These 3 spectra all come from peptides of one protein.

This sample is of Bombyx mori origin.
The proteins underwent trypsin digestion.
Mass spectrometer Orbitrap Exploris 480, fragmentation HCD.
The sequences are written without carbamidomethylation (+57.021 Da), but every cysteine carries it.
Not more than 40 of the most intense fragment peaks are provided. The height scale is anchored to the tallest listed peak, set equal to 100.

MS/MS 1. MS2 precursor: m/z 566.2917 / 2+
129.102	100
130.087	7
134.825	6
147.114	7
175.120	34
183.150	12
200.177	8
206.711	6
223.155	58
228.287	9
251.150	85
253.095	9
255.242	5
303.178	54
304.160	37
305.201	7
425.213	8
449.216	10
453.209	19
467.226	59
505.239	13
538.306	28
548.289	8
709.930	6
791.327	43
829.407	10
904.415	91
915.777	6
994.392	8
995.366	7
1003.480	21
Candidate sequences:
* KVLGNDSDQR | 0.99
Interpreted peaks:
129.102	100	?
130.087	7	?
134.825	6	?
147.114	7	?
175.120	34	y1
183.150	12	?
200.177	8	a2
206.711	6	?
223.155	58	?
228.287	9	?
251.150	85	?
253.095	9	?
255.242	5	?
303.178	54	y2
304.160	37	?
305.201	7	?
425.213	8	?
449.216	10	?
453.209	19	?
467.226	59	?
505.239	13	y4
538.306	28	?
548.289	8	?
709.930	6	?
791.327	43	y7
829.407	10	b8
904.415	91	y8
915.777	6	?
994.392	8	?
995.366	7	?
1003.480	21	y9

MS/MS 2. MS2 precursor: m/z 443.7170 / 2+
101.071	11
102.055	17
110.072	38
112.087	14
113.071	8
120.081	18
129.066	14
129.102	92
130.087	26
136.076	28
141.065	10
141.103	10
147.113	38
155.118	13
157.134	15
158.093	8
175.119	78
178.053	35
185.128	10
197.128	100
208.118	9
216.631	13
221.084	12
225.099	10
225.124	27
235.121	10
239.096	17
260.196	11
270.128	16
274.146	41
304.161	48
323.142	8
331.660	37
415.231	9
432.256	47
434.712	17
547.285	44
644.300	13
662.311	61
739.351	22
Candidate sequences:
* [-17.0265]-QLDDKER | 0.99
Interpreted peaks:
101.071	11	Q immonium
102.055	17	E immonium
110.072	38	?
112.087	14	R-NH3 immonium
113.071	8	?
120.081	18	?
129.066	14	?
129.102	92	?
130.087	26	?
136.076	28	?
141.065	10	?
141.103	10	?
147.113	38	?
155.118	13	?
157.134	15	?
158.093	8	y1-NH3
175.119	78	y1
178.053	35	?
185.128	10	?
197.128	100	a2
208.118	9	?
216.631	13	?
221.084	12	?
225.099	10	?
225.124	27	b2
235.121	10	?
239.096	17	?
260.196	11	?
270.128	16	?
274.146	41	y4 2+
304.161	48	y2
323.142	8	?
331.660	37	y5 2+
415.231	9	y3-NH3
432.256	47	y3
434.712	17	prec-H2O 2+
547.285	44	y4
644.300	13	y5-H2O
662.311	61	y5
739.351	22	?

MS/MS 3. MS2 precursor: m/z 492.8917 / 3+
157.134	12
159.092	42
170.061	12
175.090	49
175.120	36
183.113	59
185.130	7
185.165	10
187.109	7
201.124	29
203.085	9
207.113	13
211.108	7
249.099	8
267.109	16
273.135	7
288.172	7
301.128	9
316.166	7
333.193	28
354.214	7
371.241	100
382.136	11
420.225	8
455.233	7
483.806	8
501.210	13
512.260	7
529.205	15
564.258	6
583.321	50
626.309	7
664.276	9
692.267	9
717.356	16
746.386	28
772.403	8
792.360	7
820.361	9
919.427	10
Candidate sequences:
* AMFDEHYPDPVR | 0.99
Interpreted peaks:
157.134	12	?
159.092	42	?
170.061	12	?
175.090	49	a2
175.120	36	y1
183.113	59	?
185.130	7	?
185.165	10	?
187.109	7	?
201.124	29	?
203.085	9	b2
207.113	13	?
211.108	7	?
249.099	8	internal EH-H2O
267.109	16	internal EH
273.135	7	internal HY-CO
288.172	7	?
301.128	9	internal HY
316.166	7	?
333.193	28	?
354.214	7	y3-NH3
371.241	100	y3
382.136	11	internal DEH
420.225	8	?
455.233	7	?
483.806	8	?
501.210	13	?
512.260	7	?
529.205	15	internal FDEH
564.258	6	y9 2+
583.321	50	y5
626.309	7	?
664.276	9	?
692.267	9	?
717.356	16	?
746.386	28	y6
772.403	8	?
792.360	7	?
820.361	9	?
919.427	10	?

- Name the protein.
  Alanine--tRNA ligase, cytoplasmic (P21894).

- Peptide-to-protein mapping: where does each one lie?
  KVLGNDSDQR (617-626), AMFDEHYPDPVR (685-696), QLDDKER (828-834).

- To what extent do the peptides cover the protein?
  3% of the sequence (29 out of 967 residues).